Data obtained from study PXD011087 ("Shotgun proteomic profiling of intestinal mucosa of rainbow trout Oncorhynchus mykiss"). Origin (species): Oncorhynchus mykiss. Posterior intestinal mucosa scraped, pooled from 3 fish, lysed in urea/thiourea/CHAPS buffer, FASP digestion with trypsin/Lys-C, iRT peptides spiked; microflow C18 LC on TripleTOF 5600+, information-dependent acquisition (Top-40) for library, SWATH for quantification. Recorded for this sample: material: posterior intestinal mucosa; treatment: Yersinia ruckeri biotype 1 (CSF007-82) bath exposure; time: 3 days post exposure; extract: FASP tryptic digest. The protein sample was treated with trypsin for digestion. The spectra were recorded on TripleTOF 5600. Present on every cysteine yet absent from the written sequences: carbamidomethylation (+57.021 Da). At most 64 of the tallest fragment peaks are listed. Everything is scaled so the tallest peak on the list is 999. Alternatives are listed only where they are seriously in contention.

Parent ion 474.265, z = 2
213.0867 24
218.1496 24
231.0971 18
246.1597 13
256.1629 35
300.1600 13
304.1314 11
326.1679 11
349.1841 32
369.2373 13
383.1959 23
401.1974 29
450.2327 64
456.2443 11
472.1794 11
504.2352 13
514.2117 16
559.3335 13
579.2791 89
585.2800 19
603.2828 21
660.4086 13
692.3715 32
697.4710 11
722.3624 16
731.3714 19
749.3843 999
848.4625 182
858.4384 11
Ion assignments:
- 218.1496: y2
- 349.1841: y3
- 450.2327: y4
- 579.2791: y5
- 692.3715: y6
- 749.3843: y7
- 848.4625: y8
- 256.1629: b3
- 731.3714: y7-H2O
- 213.0867: ET-H2O internal
- 231.0971: ET internal
- 304.1314: TMA internal
Possible identities: {"VVGLETMAK": "high, 99%"}
Elemental formula: C41H74N10O13S | Calculated mass: 946.5158 Da | Share of listed intensity explained: 86% | Precursor neutral mass: 946.515 Da | Order not fixed by the main ion series: A8-K9